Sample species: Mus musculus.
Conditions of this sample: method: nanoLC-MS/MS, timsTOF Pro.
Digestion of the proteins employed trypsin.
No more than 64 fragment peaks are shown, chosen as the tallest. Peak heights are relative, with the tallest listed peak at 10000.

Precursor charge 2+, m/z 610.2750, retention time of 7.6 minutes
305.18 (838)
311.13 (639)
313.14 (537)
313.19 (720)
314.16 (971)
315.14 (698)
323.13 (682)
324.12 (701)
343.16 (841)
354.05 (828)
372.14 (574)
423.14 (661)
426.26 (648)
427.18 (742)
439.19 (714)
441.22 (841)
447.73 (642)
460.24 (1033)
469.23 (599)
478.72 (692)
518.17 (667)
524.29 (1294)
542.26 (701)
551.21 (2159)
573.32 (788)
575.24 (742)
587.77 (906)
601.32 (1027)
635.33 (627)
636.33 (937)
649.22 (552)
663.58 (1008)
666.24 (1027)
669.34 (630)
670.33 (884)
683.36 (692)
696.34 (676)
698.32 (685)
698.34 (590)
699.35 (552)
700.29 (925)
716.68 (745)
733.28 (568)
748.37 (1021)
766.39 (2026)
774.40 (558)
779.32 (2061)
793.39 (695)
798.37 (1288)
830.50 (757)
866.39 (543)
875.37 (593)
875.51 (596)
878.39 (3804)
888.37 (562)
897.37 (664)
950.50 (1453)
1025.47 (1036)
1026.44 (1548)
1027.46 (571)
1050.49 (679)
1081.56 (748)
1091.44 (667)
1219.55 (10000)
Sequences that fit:
- [+57.0215]-HFVLDEC[+57.0215]DK (moderate)
- H[+57.0215]FVLDEC[+57.0215]DK (very weak)
Organism: Mus musculus
Observed mass: 1218.535 Da
Ions assigned (best match): 314.16 [a(2)] | 441.22 [b(3)] | 551.21 [y(4)] | 649.22 [y(5)-NH3] | 666.24 [y(5)] | 669.34 [b(5)] | 779.32 [y(6)] | 798.37 [b(6)] | 878.39 [y(7)] | 1025.47 [y(8)]